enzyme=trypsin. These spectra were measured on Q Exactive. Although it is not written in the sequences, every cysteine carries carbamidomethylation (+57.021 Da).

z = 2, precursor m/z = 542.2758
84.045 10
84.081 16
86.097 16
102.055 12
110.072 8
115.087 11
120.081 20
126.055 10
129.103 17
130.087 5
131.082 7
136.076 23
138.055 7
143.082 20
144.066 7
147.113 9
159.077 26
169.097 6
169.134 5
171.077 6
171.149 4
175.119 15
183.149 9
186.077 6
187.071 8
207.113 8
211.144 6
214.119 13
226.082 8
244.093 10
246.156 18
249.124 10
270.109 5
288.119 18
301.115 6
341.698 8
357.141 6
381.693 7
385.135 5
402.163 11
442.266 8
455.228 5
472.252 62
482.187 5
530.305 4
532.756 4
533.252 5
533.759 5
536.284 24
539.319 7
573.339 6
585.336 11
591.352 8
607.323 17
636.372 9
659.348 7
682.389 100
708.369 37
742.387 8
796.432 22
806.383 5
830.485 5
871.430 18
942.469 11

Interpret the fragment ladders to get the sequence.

The precursor ion at m/z 542.2758 carries charge 2+, so its neutral mass is 1082.537 Da.

y ladder (C-terminus first), start = water + proton (19.018):
y1 175.119: +156.101 = R
y2 246.156: +71.037 = A
y4 472.252: +226.096 = a mass that would fit E + P
y5 585.336: +113.084 = L/I
y6 682.389: +97.053 = P
y7 796.432: +114.043 = N
Last y ion to whole peptide (MH+): 287.11 = a mass that would fit T + W

Start at 1.007 (a proton) and follow the b series from the N-terminus:
b2 159.077: +158.070 = a mass that would fit A + S, or G + T
b3 288.119: +129.042 = E
b4 402.163: +114.044 = N

The steps fix <gap 158.070>ENPL<gap 226.096>AR, where a mass stands for residues that they leave open. Each L may be isoleucine.

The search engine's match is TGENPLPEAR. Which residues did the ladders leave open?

The gap of 158.070 is TG, calculated 158.069.
The gap of 226.096 is PE, calculated 226.095.
The whole peptide comes to 1082.536 Da, against 1082.537 measured.

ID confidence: high, 99%
Annotated peaks: imm E-H2O 84.045 | imm L/I 86.097 | imm E 102.055 | a2 131.082 | b2 159.077 | y1 175.119 | int. PL-CO 183.149 | int. GE 187.071 | int. PL 211.144 | int. EN-H2O 226.082 | int. EN 244.093 | y2 246.156 | b3-H2O 270.109 | b3 288.119 | int. GEN 301.115 | y6²⁺ 341.698 | b4-NH3 385.135 | b4 402.163 | y4-NH3 455.228 | y4 472.252 | b5-NH3 482.187 | prec-NH3²⁺ 533.759 | y5 585.336 | y6 682.389 | y7 796.432